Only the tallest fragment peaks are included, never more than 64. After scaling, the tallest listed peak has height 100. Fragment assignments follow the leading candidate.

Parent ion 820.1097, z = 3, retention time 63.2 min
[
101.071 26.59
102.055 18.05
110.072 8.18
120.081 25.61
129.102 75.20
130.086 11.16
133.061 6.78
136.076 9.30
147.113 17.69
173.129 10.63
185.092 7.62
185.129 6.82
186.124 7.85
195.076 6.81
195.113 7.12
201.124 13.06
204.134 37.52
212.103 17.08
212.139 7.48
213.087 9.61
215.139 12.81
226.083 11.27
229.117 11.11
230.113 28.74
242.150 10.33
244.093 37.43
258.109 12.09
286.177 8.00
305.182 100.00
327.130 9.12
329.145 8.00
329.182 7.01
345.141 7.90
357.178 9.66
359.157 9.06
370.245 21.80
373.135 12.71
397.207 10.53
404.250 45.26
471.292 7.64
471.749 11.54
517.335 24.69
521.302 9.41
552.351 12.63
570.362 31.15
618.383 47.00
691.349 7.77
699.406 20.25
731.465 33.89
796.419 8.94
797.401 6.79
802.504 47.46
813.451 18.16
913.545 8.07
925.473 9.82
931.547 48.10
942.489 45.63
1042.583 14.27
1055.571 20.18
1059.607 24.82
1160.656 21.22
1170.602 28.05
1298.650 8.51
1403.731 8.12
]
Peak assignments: 147.11 y(1), 204.13 y(2), 305.18 y(3), 404.25 y(4), 517.34 y(5), 618.38 y(6), 731.47 y(7), 802.50 y(8), 931.55 y(9), 1059.61 y(10), 1160.66 y(11), 1403.73 y(13), 370.25 b(3), 471.29 b(4), 570.36 b(5), 699.41 b(6), 813.45 b(7), 942.49 b(8), 471.75 b(8)(2+), 1055.57 b(9), 1170.60 b(10), 1298.65 b(11), 129.10 y(1)-H2O, 130.09 y(1)-NH3, 186.12 y(2)-H2O, 1042.58 y(10)-NH3, 521.30 y(10)-H2O(2+), 552.35 b(5)-H2O, 796.42 b(7)-NH3, 691.35 b(12)-H2O(2+), 173.13 internal TV-CO, 185.13 internal AL, 201.12 internal TV, 212.10 internal QT-H2O, 215.14 internal LT, 226.08 internal EN-H2O, 229.12 internal VE, 230.11 internal QT, 242.15 internal IQ, 244.09 internal EN, 258.11 internal QE, 286.18 internal ALT, 327.13 internal DQT-H2O, 329.15 internal QEA, 329.18 internal QTV, 345.14 internal DQT, 357.18 internal NEL, 359.16 internal TQE, 373.14 internal ENE, 101.07 imm Q, 102.06 imm E
What it could be:
1. KIQTVENELDQTQEALTLVTGK (confidence 99%)
Mods: none
Molecular formula: C105H180N28O39
Monoisotopic mass: 2457.2962 Da
Intensity explained: 90%
Bond coverage: 19 of 21
Measured neutral mass: 2457.307 Da

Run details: The sample was taken from Drosophila melanogaster. Sample conditions: strain: w1118; material: ovary; genotype: wild type (control); time: 3-5 days old; treatment: Nxf3 immunoprecipitation; extract: anti-Nxf3 immunoprecipitate, on-bead trypsin digest. Proteolytic enzyme: trypsin. Instrument: Q Exactive HF; fragmentation: HCD.